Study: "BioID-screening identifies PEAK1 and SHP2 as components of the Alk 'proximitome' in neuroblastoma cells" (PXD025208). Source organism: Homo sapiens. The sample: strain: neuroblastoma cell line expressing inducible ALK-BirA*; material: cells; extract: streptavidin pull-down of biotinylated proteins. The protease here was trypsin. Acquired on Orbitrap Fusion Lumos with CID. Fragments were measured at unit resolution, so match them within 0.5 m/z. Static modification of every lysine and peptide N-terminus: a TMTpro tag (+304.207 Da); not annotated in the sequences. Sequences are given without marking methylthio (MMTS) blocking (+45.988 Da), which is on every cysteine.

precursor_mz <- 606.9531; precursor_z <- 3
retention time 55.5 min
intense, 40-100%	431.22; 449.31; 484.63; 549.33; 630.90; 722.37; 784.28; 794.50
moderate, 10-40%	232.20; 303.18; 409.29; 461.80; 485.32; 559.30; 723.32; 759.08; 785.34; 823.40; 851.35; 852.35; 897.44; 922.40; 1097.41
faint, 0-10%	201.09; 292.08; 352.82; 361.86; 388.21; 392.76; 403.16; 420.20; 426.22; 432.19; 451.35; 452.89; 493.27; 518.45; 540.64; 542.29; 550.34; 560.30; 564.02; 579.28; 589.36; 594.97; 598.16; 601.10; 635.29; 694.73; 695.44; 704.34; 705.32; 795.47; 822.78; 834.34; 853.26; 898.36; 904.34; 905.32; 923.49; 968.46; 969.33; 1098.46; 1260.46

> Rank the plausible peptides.
SGDACIAEYQQAGR (99%)

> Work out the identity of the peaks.
794.50 b12++; 549.33 b8++; 484.63 b7++; 630.90 b9++; 449.31 b2; 722.37 y6; 784.28 b5; 431.22 y4; 559.30 y5; 759.08 b11++; 232.20 y2; 897.44 b6; 851.35 y7; 922.40 y8; 1097.41 b8; 303.18 y3; 461.80 y8++; 723.32 y6 M+1; 785.34 b5 M+1; 852.35 y7 M+1; 968.46 b7; 1098.46 b8 M+1; 822.78 b13++; 392.76 b5++; 705.32 y6-NH3 or y13-H2O++; 898.36 b6 M+1; 923.49 y8 M+1; 518.45 y9++; 1260.46 b9; 361.86 y6++; 694.73 b10++; 542.29 y5-NH3; 704.34 y6-H2O; 432.19 y4 M+1; 560.30 y5 M+1; 635.29 b4; 969.33 b7 M+1; 834.34 y7-NH3; 426.22 y7++

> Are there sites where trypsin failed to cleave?
None present.

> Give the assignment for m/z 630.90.
At m/z 630.90: b9++, corresponding to the first 9 residues (SGDACIAEY), charge 2+.

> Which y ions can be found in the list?
y2, y3, y4, y5, y6, y7, y8 and y9.